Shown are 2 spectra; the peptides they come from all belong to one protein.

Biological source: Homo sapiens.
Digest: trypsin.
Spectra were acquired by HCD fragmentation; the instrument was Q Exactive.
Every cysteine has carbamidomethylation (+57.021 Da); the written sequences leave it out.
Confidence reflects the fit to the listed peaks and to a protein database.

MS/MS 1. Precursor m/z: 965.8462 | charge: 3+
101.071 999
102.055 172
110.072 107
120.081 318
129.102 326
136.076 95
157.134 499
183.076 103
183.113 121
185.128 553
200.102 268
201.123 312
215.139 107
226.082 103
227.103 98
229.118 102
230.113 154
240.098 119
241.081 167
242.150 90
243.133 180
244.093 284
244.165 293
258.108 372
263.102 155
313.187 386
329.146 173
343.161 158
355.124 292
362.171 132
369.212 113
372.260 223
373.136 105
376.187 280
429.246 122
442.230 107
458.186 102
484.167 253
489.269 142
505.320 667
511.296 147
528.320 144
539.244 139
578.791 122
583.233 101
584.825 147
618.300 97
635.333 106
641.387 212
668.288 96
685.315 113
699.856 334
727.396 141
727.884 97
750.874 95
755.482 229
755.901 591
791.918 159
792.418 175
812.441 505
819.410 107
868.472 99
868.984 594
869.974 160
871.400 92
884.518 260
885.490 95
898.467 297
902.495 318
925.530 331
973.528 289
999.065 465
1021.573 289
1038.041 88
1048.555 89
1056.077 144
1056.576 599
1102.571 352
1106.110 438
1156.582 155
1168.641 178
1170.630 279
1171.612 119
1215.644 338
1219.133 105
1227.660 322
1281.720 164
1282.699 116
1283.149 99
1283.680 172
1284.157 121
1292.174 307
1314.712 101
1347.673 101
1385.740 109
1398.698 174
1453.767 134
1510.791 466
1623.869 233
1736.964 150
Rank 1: LAQENEVDFILLGGDLFHENK(+8)PSR(+10)K(+8) (prob. 99%)
Peaks accounted for: 505.320 y4 | 884.518 y7 +ENK(+8) | 1021.573 y8 +H | 511.296 y8++ | 1168.641 y9 +F | 584.825 y9++ | 1281.720 y10 +L | 1453.767 y12 +GD | 727.396 y12++ | 1510.791 y13 +G | 755.901 y13++ | 1623.869 y14 +L | 812.441 y14++ | 1736.964 y15 +L | 868.984 y15++ | 925.530 y16++ +I | 999.065 y17++ +F | 1056.576 y18++ +D | 1106.110 y19++ +V | 1170.630 y20++ +E | 1227.660 y21++ +N | 1292.174 y22++ +E | 185.128 b2 +LA | 313.187 b3 +Q | 442.230 b4 +E | 685.315 b6 +NE | 1385.740 b12 | 1219.133 y21-NH3++ | 539.244 b5-NH3 | 668.288 b6-NH3 | 157.134 a2 | 200.102 int AQ | 201.123 int EV-CO | 226.082 int EN-H2O | 229.118 int EV | 230.113 int QE-CO | 240.098 int QE-H2O | 244.093 int EN | 258.108 int QE | 263.102 int DF | 329.146 int AQE | 343.161 int NEV | 355.124 int ENE-H2O | 362.171 int VDF | 373.136 int ENE | 376.187 int DFI | 458.186 int NEVD | 489.269 int DFIL | 101.071 immonium Q | 102.055 immonium E | 110.072 immonium H | 120.081 immonium F

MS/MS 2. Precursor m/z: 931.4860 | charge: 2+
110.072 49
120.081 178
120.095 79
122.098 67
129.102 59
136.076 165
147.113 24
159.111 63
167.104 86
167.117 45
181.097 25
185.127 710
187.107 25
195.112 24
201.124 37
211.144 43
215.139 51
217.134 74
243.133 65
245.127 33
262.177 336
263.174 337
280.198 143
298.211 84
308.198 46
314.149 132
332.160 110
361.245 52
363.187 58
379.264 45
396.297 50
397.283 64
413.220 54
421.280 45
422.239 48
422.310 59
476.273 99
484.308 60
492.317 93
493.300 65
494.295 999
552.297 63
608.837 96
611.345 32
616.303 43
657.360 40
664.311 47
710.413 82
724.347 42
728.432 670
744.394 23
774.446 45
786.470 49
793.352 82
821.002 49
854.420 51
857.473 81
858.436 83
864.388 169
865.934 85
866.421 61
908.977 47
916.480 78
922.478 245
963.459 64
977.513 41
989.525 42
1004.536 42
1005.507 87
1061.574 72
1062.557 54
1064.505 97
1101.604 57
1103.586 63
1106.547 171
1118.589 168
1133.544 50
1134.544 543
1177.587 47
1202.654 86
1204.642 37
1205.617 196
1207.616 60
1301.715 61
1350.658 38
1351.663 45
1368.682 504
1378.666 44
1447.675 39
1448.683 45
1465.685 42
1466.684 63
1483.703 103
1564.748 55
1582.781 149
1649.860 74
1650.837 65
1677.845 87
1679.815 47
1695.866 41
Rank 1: LR(+10)VDYSGGFEPFSVLR(+10) (prob. 99%)
Peaks accounted for: 185.127 y1 +R(+10) | 298.211 y2 +L | 397.283 y3 +V | 484.308 y4 +S | 728.432 y6 +PF | 857.473 y7 +E | 1004.536 y8 +F | 1061.574 y9 +G | 1118.589 y10 +G | 1205.617 y11 +S | 1368.682 y12 +Y | 1483.703 y13 +D | 1582.781 y14 +V | 280.198 b2 +LR(+10) | 379.264 b3 +V | 494.295 b4 +D | 657.360 b5 +Y | 744.394 b6 +S | 858.436 b8 +GG | 1005.507 b9 +F | 1134.544 b10 +E | 616.303 b11++ +P | 1378.666 b12 +F | 1465.685 b13 +S | 1564.748 b14 +V | 1677.845 b15 +L | 167.117 y1-H2O | 710.413 y6-H2O | 1350.658 y12-H2O | 1351.663 y12-NH3 | 1466.684 y13-NH3 | 865.934 y15-H2O++ | 866.421 y15-NH3++ | 263.174 b2-NH3 | 1447.675 b13-H2O | 1448.683 b13-NH3 | 724.347 b13-H2O++ | 977.513 a9 | 1106.547 a10 | 1649.860 a15 | 922.478 p-H2O++ | 159.111 int SV-CO | 187.107 int SV | 217.134 int PF-CO | 245.127 int PF | 314.149 int PFS-H2O | 332.160 int PFS | 120.081 immonium F | 136.076 immonium Y

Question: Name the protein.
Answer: Double-strand break repair protein MRE11 (MRE11, P49959).

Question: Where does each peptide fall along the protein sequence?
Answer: LAQENEVDFILLGGDLFHENKPSRK (46-70), LRVDYSGGFEPFSVLR (365-380).

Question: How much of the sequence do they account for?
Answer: 41 of 708 residues covered (6%).